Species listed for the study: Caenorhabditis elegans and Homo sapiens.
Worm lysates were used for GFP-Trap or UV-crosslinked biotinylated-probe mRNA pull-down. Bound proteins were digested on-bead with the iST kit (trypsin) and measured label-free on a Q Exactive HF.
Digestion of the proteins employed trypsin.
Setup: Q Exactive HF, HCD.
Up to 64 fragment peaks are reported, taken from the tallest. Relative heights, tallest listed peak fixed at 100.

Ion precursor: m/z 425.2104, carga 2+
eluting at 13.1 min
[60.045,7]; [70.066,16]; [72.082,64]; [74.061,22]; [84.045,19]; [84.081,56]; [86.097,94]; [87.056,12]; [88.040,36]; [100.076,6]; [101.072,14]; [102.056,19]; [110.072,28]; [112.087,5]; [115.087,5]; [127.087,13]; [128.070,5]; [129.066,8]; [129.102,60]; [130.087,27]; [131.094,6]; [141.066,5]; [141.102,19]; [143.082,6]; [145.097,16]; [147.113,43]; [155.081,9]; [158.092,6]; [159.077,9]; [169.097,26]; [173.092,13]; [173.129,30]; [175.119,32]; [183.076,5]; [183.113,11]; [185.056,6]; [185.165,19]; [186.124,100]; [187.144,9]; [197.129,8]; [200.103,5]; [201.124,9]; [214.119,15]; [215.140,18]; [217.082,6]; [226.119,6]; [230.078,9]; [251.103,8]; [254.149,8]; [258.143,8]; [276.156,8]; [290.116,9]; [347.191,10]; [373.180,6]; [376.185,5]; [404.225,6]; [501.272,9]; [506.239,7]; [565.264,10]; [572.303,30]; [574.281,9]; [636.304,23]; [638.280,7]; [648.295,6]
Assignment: NVAAM(+15.99)AEK
Reliability: very strong
Alternatives: n/a
Modifications: oxidation on M5
Calculated mass: 848.4062 Da
Explained intensity: 45%
Labelled peaks:
m/z 72.082: Imm-V
m/z 84.045: Imm-E-H2O
m/z 84.081: Imm-K-NH3
m/z 87.056: a1
m/z 102.056: Imm-E
m/z 129.102: y1-H2O
m/z 130.087: y1-NH3
m/z 147.113: y1
m/z 186.124: a2
m/z 214.119: b2
m/z 258.143: y2-H2O
m/z 276.156: y2
m/z 290.116: internal-AAM(+15.99)
m/z 347.191: y3
m/z 565.264: y5
m/z 572.303: y6-CH4SO
m/z 636.304: y6